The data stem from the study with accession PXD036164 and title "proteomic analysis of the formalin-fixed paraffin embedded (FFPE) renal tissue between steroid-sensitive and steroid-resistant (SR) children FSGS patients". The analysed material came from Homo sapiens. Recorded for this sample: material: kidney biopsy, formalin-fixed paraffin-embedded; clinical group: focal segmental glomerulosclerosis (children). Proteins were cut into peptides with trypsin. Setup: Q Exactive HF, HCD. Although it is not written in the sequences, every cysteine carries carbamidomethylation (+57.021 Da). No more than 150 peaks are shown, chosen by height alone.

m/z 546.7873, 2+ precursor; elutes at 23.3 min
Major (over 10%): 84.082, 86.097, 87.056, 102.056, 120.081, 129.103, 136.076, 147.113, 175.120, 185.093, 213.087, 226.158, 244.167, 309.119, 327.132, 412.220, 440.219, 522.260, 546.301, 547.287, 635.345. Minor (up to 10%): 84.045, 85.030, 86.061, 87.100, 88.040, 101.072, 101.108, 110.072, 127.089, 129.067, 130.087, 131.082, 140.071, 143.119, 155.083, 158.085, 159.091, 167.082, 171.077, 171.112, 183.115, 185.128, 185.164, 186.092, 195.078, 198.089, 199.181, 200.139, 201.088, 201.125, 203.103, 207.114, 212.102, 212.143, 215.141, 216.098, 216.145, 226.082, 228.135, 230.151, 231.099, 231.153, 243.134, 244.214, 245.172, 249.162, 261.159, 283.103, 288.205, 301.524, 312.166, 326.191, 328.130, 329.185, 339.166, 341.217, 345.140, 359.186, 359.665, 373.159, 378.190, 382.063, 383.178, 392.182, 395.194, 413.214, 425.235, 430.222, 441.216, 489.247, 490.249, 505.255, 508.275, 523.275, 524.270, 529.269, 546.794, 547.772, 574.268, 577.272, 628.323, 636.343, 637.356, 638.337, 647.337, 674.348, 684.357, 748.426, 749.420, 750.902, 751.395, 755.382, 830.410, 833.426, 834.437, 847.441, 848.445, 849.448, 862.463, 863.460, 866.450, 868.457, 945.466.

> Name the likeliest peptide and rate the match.
1. ETNLLYDPK (0.99)

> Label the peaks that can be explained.
y1 147.113, y2 244.167, y3 359.186, y4 522.260, y5 635.345, y6 748.426, y7 862.463, b2 231.099, b3 345.140, y1-H2O 129.103, y1-NH3 130.087, b2-H2O 213.087, b3-H2O 327.132, b4-H2O 440.219, a1 102.056, a2 203.103, TN-H2O internal 198.089, NL-CO internal 200.139, TN internal 216.098, NL internal 228.135, TNL internal 329.185, NLL internal 341.217, LYD internal 392.182, immonium E-H2O 84.045, immonium K-NH3 84.082, immonium L/I 86.097, immonium N 87.056, immonium D 88.040, immonium K 101.108, immonium Y 136.076, immonium L/I isotope 87.100, y2 isotope 245.172, y5 isotope 636.343, y7 isotope 863.460

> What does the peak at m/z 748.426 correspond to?
Ion: y6. m/z: 748.426. Corresponds to the last 6 residues (LLYDPK), charge 1+.

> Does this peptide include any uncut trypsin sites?
It has none.

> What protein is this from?
Glutamyl aminopeptidase (ENPEP, Q07075), residues 369 to 377.

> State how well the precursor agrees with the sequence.
m/z (calc) = 546.7822; error = +9.3 ppm.